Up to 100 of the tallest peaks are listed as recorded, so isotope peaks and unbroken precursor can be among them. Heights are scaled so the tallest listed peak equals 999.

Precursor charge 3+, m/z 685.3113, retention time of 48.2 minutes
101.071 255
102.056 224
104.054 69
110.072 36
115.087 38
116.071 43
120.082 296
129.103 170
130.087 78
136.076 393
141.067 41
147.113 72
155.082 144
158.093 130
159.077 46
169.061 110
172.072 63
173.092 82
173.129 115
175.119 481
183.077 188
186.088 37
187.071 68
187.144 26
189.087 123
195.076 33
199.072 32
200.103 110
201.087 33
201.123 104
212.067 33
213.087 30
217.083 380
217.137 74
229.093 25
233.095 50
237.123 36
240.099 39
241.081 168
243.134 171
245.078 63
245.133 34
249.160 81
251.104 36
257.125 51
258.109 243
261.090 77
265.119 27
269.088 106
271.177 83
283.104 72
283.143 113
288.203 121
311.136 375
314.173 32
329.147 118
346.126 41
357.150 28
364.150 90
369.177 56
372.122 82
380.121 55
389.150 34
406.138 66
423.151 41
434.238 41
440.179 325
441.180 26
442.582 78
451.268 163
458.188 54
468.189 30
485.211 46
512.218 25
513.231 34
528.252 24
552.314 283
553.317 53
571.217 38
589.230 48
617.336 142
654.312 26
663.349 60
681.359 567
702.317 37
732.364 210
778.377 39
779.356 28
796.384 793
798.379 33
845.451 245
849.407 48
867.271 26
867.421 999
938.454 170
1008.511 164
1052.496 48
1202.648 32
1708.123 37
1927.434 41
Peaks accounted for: y1 = 175.119, y2 = 288.203, y3 = 451.268, y4 = 552.314, y5 = 681.359, y6 = 796.384, y7 = 867.421, y8 = 938.454, y9 = 1052.496, b2 = 201.087, b3 = 329.147, b4 = 458.188, b5 = 589.230, b6 = 702.317, y1-17 = 158.093, y2-17 = 271.177, y3-17 = 434.238, y5-18 = 663.349, y6-18 = 778.377, y6-17 = 779.356, y7-18 = 849.407, b2-18 = 183.077, b3-18 = 311.136, b4-18 = 440.179, b5-18 = 571.217, a1 = 102.056, a2 = 173.092, int. EG-28 = 159.077, int. EG-18 = 169.061, int. GN = 172.072, int. NA = 186.088, int. EG = 187.071, int. AQ = 200.103, int. DE-28 = 217.083, int. ML-28 = 217.137, int. NN = 229.093, int. EM-28 = 233.095, int. TY-28 = 237.123, int. QE-18 = 240.099, int. LE = 243.134, int. DE = 245.078, int. ML = 245.133, int. NAA = 257.125, int. QE = 258.109, int. EM = 261.090, int. TY = 265.119, int. DET = 346.126, int. GNNA = 357.150, int. QEM = 389.150, imm Q = 101.071, imm M = 104.054, imm Y = 136.076, b4-18 iso1 = 441.180, y4 iso1 = 553.317
Candidate: EAQEMLEGNNAADETYLR
Match probability: 99%
Modifications: none | Calculated monoisotopic mass: 2052.9058 Da | Explained intensity: 69% | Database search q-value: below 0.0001 | Protein: SpoIIE family protein phosphatase (FUT82_07455, A0A0B7GYD6) | Location: 101-118 | Residues whose order the peaks leave open: E1-A2, E7-N9

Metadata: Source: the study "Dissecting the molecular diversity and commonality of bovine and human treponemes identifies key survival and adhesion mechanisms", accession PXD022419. Conditions of this sample: material: cell pellet. Proteolysis was carried out with trypsin. Note that the instrument was Q Exactive.